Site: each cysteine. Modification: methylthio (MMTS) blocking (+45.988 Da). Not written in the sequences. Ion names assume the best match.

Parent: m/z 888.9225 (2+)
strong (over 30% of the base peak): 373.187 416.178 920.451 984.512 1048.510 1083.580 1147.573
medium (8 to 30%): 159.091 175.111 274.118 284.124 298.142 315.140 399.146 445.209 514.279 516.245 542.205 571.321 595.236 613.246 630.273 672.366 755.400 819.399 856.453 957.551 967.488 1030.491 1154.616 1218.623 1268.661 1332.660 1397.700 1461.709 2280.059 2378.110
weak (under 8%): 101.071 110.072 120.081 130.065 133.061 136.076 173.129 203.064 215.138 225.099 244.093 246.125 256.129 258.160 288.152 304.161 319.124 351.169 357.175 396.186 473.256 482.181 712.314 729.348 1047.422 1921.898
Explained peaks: 304.161 = y2; 571.321 = y5; 672.366 = y6; 819.399 = y7; 920.451 = y8; 1048.510 = y9; 1147.573 = y10; 1218.623 = y11; 1332.660 = y12; 1461.709 = y13; 203.064 = b2; 630.273 = b6; 729.348 = b7; 755.400 = y7-CH4SO; 856.453 = y8-CH4SO; 984.512 = y9-CH4SO; 1030.491 = y9-H2O; 516.245 = y9-NH3 2+; 1083.580 = y10-CH4SO; 1154.616 = y11-CH4SO; 1268.661 = y12-CH4SO; 1397.700 = y13-CH4SO; 298.142 = b3-H2O; 542.205 = b5-NH3; 613.246 = b6-NH3; 712.314 = b7-NH3; 288.152 = a3; 244.093 = int(EN); 256.129 = int(TGP); 357.175 = int(IEN); 101.071 = immonium Q
Leading candidate: N(deam)SIENAVQTM(ox)TGPLER
Est. probability: 0.95
Modified residues: deamidation on N1 and oxidation on M10
Formula: C72H121N21O29S
Theoretical neutral mass: 1775.8360 Da
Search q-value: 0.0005
Measured neutral mass: 1775.830 Da

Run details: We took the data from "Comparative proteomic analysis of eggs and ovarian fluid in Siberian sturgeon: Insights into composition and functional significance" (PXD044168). Species of origin: Acipenser baerii. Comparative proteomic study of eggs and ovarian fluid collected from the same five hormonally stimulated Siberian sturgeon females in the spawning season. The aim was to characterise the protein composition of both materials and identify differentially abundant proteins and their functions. Proteins were cut into peptides with trypsin. Acquisition instrument: Orbitrap Exploris 480.